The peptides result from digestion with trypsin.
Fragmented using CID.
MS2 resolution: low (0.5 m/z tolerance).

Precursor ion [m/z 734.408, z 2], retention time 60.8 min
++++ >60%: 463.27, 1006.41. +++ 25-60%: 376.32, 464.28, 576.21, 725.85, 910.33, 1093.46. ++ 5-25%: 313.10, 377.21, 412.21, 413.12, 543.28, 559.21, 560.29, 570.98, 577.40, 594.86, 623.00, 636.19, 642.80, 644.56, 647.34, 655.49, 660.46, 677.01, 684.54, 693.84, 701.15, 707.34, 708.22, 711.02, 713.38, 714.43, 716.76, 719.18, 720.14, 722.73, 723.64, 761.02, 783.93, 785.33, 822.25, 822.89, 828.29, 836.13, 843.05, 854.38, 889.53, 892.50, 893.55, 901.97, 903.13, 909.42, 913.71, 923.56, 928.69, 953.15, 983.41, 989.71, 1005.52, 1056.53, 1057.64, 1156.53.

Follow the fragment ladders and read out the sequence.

With a charge of 2+, the precursor at m/z 734.408 amounts to 1466.801 Da as a neutral molecule.

The y-ion series, read from the C-terminus, with a start of 19.018 (water plus a proton):
y1 376.32: +357.30 = K(+229.16)
y2 463.27: +86.95 = S
y3 576.21: +112.94 = L/I
y4 707.34: +131.13 = M
y5 822.25: +114.91 = D
y6 909.42: +87.17 = S
y7 1056.53: +147.11 = F
What remains between the final y ion and the whole peptide (MH+)? 411.28 = an open gap

b fragments, read from the N-terminus, starting with one proton (1.007):
b(n) 313.10: +312.09 = possibly R + R
b(n) 412.21: +99.11 = V
b(n) 559.21: +147.00 = F
b(n) 1005.52: +446.31 = an open gap
Last b ion to whole peptide (MH+, less water): 444.28 = a gap that fits K(+229.16) + S (order open)

These steps get as far as [312.09 Da]VFSDMLSK[TMT6plex], leaving the gaps open. Mass does not tell L from I, so L stands for either.

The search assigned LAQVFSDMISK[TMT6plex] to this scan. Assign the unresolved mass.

LAQ accounts for the 312.09 gap (calc. 312.180).
Total: 1466.801 Da calculated, 1466.801 Da from the precursor.

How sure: 99%
What each peak is: [(463.27, "y2"), (376.32, "y1"), (725.85, "precursor-H2O++"), (464.28, "y2 13C"), (576.21, "y3"), (313.10, "b3"), (909.42, "y6"), (1056.53, "y7"), (892.50, "b8 or y6-NH3"), (1005.52, "b9"), (377.21, "y1 13C"), (822.25, "y5"), (412.21, "b4"), (707.34, "y4"), (559.21, "b5")]